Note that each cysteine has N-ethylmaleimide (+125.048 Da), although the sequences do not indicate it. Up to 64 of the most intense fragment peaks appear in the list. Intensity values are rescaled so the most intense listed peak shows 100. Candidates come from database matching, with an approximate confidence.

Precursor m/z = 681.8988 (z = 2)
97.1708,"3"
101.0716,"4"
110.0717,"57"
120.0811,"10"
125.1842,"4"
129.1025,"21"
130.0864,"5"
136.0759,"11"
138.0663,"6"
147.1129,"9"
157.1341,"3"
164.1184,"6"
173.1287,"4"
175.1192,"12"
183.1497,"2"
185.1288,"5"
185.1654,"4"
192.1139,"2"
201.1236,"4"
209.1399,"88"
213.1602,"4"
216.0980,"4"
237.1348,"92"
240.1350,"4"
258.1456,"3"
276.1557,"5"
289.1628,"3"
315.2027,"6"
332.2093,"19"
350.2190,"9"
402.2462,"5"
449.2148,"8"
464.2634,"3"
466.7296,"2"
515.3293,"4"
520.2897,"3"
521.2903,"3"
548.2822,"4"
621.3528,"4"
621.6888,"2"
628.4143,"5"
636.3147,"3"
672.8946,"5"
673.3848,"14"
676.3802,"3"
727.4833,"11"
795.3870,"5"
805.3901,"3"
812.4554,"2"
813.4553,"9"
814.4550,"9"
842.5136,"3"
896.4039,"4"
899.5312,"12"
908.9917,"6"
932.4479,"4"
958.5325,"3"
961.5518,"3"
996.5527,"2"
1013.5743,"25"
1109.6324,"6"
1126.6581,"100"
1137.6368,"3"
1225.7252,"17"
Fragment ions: immonium H 110.0717, y1 175.1192, internal VL-CO 185.1654, a2 209.1399, internal VL 213.1602, b2 237.1348, y2 289.1628, b3-H2O 332.2093, b3 350.2190, y3 402.2462, b4 464.2634, y4 515.3293, y5 628.4143, b6 636.3147, precursor-H2O²⁺ 672.8946, precursor-NH3²⁺ 673.3848, y6 727.4833, y7 842.5136, y8 899.5312, b9 961.5518, y9-NH3 996.5527, y9 1013.5743, y10-NH3 1109.6324, y10 1126.6581, y11 1225.7252
What it could be:
1. HVLNGDVLLLNR | 0.99
Modifications: none
Formula: C60H103N19O17
Monoisotopic mass: 1361.7779 Da
Mass error: +3.7 ppm
Share of listed intensity explained: 72%
Bond coverage: 11 of 11
Taxon: Drosophila melanogaster

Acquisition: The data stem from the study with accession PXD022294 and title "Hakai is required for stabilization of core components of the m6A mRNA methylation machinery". Organism: Drosophila melanogaster. For digestion, trypsin was used. These are HCD spectra acquired on Q Exactive Plus.